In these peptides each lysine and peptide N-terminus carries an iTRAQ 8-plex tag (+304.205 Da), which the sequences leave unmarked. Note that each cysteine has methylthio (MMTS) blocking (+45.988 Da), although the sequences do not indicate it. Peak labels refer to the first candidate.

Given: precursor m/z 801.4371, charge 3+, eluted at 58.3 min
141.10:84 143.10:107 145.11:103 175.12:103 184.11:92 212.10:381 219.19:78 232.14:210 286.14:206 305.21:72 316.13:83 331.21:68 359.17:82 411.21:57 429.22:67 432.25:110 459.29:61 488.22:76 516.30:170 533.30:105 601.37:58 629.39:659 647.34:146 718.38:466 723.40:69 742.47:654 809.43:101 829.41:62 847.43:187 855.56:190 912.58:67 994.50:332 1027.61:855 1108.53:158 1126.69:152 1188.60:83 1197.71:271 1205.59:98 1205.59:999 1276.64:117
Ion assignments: 175.12 y1 +R; 232.14 y2 +G; 331.21 y3 +V; 432.25 y4 +T; 533.30 y5 +T; 647.34 y6 +N; 718.38 y7 +A; 847.43 y8 +E; 994.50 y9 +F; 1108.53 y10 +N; 1205.59 y11 +P; 1276.64 y12 +A; 459.29 b2 +PG; 516.30 b3 +G; 629.39 b4 +L; 742.47 b5 +L; 855.56 b6 +L; 912.58 b7 +G; 1027.61 b8 +D; 1126.69 b9 +V; 1197.71 b10 +A; 829.41 y8-H2O; 184.11 int PN-CO; 212.10 int PN; 286.14 int LGD; 359.17 int PNF; 488.22 int PNFE
Peptide matches:
1. PGGLLLGDVAPNFEANTTVGR | 0.99
Mods: only the fixed ones
Monoisotopic mass: 2401.2908 Da
Matched intensity: 87%
Bonds covered: 19 of 20
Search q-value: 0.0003
Source protein: Peroxiredoxin-6 (PRDX6, P30041)
Position in protein: 2-22
Taxon: Homo sapiens
Observed mass: 2401.289 Da
Residues the ladder does not order: P1-G2

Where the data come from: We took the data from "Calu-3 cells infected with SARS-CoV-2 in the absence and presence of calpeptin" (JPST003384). organism=Homo sapiens. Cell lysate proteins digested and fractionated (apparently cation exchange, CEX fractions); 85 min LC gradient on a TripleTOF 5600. Sample details: strain: Calu-3; material: cells. Proteins were proteolysed with trypsin. Measurements were performed with TripleTOF 5600 as the instrument.